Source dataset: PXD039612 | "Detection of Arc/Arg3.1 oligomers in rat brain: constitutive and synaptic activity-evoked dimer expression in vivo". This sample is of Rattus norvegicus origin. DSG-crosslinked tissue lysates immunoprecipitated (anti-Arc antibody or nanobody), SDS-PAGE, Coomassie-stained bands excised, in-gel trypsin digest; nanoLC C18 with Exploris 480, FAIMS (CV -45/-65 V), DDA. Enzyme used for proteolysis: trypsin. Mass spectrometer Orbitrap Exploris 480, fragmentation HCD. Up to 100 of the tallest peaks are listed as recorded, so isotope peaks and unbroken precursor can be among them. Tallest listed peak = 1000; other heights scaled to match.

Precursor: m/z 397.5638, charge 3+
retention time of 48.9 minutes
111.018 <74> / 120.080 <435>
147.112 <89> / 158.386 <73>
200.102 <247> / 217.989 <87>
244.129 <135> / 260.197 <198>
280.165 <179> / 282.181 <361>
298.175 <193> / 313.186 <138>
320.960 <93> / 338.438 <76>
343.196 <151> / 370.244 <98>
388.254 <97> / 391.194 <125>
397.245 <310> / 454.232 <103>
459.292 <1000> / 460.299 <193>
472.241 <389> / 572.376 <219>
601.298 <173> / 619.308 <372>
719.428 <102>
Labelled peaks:
F immonium	120.08
y1	147.11
AQ internal	200.10
b2	244.13
y2	260.20
LAQ internal	313.19
b3	343.20
y3-H2O	370.24
y3	388.25
b4-H2O	454.23
y4	459.29
y4 M+1	460.30
b4	472.24
y5	572.38
b5-H2O	601.30
b5	619.31
Sequences that fit:
- KDVEFLAQLK | 0.99
Mods: none
Theoretical neutral mass: 1189.6707 Da
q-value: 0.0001
Order taken from the database: K1-D2